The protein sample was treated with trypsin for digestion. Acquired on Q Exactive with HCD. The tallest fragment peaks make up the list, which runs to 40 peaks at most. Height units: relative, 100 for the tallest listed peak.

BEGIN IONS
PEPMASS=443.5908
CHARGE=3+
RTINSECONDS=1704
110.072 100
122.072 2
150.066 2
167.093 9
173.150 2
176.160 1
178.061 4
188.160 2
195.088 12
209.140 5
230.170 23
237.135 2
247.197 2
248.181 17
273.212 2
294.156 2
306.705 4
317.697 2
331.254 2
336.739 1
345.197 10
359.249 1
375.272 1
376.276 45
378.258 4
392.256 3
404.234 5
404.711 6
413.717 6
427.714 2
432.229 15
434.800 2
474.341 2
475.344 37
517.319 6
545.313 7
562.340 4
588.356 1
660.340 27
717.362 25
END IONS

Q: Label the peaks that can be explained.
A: 376.276 [y1]; 475.344 [y2]; 306.705 [y3++]; 345.197 [b1]; 432.229 [b2]; 545.313 [b3]; 660.340 [b4]; 717.362 [b5]; 427.714 [b6++]; 359.249 [y1-NH3]; 404.234 [a2]; 517.319 [a3]; 167.093 [internal GH-CO]; 195.088 [internal GH]; 209.140 [internal HV-CO]; 237.135 [internal HV]; 294.156 [internal GHV]; 110.072 [imm. H]; 230.170 [tag ion]

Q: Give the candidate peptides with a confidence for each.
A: [TMT6plex]-DSLDGHVK[TMT6plex] (prob. 99%)

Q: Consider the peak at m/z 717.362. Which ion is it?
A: m/z 717.362 represents b5, namely the first 5 residues (DSLDG), charge 1+.

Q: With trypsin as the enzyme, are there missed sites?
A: Missed cleavages: none.

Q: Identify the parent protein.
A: Proteasome activator 28 subunit beta, putative (PF3D7_0907700, Q8I374), residues 103 to 110.